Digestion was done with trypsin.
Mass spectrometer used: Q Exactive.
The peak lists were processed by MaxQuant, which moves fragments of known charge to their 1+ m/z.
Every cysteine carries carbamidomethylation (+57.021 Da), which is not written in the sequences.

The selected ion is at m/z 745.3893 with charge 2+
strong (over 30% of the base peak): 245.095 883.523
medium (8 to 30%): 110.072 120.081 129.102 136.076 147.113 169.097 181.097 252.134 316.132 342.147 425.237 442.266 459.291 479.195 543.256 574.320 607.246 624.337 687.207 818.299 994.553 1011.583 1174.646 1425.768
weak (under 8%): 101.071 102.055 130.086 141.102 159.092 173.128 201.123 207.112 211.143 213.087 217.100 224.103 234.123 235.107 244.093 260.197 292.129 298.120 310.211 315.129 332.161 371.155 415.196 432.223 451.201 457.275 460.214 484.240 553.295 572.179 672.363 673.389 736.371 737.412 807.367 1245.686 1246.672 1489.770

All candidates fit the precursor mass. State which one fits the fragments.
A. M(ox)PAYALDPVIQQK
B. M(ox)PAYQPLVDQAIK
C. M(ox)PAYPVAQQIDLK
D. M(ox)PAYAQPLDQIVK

Answer B: M(ox)PAYQPLVDQAIK.

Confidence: 0.99
Peak labels:
| m/z | ion |
|---|---|
| 147.113 | y1 |
| 260.197 | y2 |
| 459.291 | y4 |
| 574.320 | y5 |
| 673.389 | y6 |
| 883.523 | y8 |
| 442.266 | y8(2+) |
| 1011.583 | y9 |
| 1174.646 | y10 |
| 1245.686 | y11 |
| 245.095 | b2 |
| 316.132 | b3 |
| 479.195 | b4 |
| 129.102 | y1-H2O |
| 130.086 | y1-NH3 |
| 994.553 | y9-NH3 |
| 181.097 | b2-CH4SO |
| 252.134 | b3-CH4SO |
| 298.120 | b3-H2O |
| 415.196 | b4-CH4SO |
| 543.256 | b5-CH4SO |
| 217.100 | a2 |
| 451.201 | a4 |
| 1489.770 | prec |
| 141.102 | internal PA-CO |
| 169.097 | internal PA |
| 207.112 | internal AY-CO |
| 211.143 | internal PL |
| 235.107 | internal AY |
| 244.093 | internal DQ |
| 292.129 | internal YQ |
| 310.211 | internal PLV |
| 315.129 | internal DQA |
| 332.161 | internal PAY |
| 425.237 | internal PLVD |
| 553.295 | internal PLVDQ |
| 624.337 | internal PLVDQA |
| 101.071 | imm(Q) |
| 136.076 | imm(Y) |